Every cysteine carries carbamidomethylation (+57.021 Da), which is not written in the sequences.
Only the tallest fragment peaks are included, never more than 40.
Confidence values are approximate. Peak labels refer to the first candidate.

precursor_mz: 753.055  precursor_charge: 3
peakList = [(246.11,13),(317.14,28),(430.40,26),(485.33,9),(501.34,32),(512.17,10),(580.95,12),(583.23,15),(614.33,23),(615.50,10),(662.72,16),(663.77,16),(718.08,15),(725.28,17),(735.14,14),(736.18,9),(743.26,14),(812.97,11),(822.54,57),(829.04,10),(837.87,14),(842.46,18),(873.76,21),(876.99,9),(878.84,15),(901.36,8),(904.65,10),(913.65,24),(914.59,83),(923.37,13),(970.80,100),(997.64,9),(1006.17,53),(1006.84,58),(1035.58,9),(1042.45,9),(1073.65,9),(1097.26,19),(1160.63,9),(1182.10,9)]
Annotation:
246.11	y2 +AR
317.14	y3 +A
430.40	y4 +L
501.34	y5 +A
614.33	y6 +L
842.46	y8 +DI
913.65	y9 +A
1073.65	y10 +C
1160.63	y11 +S
580.95	y11(2+)
837.87	y16(2+)
873.76	y17(2+) +A
923.37	y18(2+) +V
512.17	b5
583.23	b6 +A
743.26	b7 +C
822.54	b16(2+)
878.84	b17(2+) +L
914.59	b18(2+) +A
970.80	b19(2+) +L
1006.84	b20(2+) +A
1042.45	b21(2+) +A
829.04	y16-H2O(2+)
725.28	b7-H2O
663.77	b13-H2O(2+)
997.64	b20-H2O(2+)
615.50	y6 isotope
ID: VALEVACPGTVSCADILALAAR
Confidence: very strong
Modified residues: only the fixed ones | Formula: C96H165N27O31S2 | Theoretical neutral mass: 2256.1606 Da | Share of listed intensity explained: 78% | Observed mass: 2256.143 Da

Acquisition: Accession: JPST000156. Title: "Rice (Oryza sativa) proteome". The sample was prepared from Oryza sativa. Proteins were proteolysed with trypsin. Mass spectrometer used: LTQ Orbitrap. Low-resolution MS/MS; allow 0.5 m/z on fragment masses.